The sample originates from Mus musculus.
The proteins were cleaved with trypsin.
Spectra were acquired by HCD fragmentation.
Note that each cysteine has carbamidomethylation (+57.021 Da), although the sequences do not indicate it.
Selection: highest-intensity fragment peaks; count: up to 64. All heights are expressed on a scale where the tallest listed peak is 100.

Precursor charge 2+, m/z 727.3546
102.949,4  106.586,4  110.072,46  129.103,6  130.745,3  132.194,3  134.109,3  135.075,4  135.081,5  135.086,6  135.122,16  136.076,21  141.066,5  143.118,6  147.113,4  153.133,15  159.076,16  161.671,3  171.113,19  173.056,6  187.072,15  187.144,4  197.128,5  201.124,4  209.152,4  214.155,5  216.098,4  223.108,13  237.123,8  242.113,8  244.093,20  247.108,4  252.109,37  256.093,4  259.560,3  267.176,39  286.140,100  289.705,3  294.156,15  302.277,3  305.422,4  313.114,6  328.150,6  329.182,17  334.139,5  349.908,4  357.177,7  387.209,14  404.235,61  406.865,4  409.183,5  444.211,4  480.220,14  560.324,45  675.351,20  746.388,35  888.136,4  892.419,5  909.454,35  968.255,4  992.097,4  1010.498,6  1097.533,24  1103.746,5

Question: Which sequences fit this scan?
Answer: LGDASTYADGVHNK(+6)
Estimated probability: 0.99

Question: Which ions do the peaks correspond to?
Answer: 153.133 -> y1, 267.176 -> y2, 404.235 -> y3, 560.324 -> y5, 675.351 -> y6, 746.388 -> y7, 909.454 -> y8, 1010.498 -> y9, 1097.533 -> y10, 171.113 -> b2, 286.140 -> b3, 357.177 -> b4, 444.211 -> b5, 135.122 -> y1-H2O, 387.209 -> y3-NH3, 892.419 -> y8-NH3, 143.118 -> a2, 329.182 -> a4, 141.066 -> internal AS-H2O, 159.076 -> internal AS, 173.056 -> internal GD, 187.072 -> internal DA, 244.093 -> internal GDA, 252.109 -> internal HN, 294.156 -> internal GVH, 409.183 -> internal DGVH, 110.072 -> imm. H, 136.076 -> imm. Y

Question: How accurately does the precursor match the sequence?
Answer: That is an error of +0.4 ppm, since the calculated m/z is 727.3543.

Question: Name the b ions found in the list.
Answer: b2, b3, b4 and b5.